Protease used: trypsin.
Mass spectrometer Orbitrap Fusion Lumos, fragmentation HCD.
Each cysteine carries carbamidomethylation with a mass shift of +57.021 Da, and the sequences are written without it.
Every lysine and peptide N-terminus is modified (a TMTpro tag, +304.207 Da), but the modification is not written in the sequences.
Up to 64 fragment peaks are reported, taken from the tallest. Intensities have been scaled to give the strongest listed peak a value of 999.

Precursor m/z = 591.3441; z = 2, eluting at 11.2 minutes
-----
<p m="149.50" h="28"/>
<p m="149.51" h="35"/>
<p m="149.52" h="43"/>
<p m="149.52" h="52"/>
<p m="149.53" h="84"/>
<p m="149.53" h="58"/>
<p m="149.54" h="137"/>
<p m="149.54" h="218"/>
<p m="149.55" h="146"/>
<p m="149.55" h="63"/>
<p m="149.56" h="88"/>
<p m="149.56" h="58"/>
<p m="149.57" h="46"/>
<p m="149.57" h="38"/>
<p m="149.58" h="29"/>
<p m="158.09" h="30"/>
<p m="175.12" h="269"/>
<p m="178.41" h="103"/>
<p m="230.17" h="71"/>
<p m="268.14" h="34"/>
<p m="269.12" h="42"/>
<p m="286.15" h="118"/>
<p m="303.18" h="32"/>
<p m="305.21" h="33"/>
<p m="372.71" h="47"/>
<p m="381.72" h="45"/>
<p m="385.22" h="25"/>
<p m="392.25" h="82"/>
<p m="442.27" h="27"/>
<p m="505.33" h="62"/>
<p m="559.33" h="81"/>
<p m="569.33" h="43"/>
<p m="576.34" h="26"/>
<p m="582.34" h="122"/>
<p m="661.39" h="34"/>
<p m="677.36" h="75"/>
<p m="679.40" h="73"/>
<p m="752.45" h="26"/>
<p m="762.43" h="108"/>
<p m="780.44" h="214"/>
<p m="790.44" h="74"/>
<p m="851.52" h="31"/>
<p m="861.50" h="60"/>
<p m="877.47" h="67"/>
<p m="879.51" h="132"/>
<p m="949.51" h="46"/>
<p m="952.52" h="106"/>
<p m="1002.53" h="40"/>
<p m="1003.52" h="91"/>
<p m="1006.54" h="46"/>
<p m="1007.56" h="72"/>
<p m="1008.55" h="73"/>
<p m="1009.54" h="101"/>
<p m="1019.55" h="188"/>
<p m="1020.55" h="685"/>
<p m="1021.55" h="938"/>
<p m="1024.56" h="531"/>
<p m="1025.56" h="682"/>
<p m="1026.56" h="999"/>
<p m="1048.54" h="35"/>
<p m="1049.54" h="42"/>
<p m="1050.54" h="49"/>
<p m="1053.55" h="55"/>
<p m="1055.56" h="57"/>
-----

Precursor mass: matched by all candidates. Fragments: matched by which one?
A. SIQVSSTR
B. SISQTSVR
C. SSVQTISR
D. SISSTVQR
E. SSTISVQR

D, which is SISSTVQR.

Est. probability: 0.99
Fragment ions:
ion	m/z
y1-NH3	158.09
y1	175.12
y2-NH3	286.15
y2	303.18
intact tag	305.21
y3-NH3	385.22
b1	392.25
b2	505.33
p-H2O 2+	582.34
b4-H2O	661.39
y6	677.36
b4	679.40
a5	752.45
b5-H2O	762.43
b5	780.44
y7	790.44
a6	851.52
b6-H2O	861.50
b6	879.51
b7	1007.56